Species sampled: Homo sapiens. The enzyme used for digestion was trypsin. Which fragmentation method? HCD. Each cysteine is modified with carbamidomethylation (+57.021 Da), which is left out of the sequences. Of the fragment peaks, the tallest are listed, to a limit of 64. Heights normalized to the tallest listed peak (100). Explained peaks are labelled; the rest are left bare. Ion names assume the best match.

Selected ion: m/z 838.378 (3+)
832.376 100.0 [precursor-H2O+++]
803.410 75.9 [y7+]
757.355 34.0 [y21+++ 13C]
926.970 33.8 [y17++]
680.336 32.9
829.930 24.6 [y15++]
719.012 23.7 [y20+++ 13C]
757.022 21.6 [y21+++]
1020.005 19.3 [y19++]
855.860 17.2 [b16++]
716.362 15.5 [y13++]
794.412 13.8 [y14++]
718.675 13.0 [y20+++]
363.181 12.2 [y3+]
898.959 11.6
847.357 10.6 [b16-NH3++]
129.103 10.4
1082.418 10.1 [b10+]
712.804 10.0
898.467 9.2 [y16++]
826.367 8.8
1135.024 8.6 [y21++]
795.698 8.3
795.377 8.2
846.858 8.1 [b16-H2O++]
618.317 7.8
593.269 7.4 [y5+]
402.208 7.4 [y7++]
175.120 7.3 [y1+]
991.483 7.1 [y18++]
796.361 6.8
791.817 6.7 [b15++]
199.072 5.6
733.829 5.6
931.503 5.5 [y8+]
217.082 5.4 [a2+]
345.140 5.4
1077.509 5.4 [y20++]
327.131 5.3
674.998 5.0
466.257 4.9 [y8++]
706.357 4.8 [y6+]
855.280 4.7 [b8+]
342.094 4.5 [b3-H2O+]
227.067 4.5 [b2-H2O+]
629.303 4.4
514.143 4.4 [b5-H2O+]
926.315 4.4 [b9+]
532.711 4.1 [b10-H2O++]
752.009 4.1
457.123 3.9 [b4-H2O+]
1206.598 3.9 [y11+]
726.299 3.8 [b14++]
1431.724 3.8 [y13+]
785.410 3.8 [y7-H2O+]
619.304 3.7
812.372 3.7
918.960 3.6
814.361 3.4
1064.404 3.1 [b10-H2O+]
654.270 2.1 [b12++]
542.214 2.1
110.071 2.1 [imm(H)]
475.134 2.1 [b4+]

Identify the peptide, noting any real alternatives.
* EDN(deam)DGEGHARPQSGMKPLTEGMR, probability 99%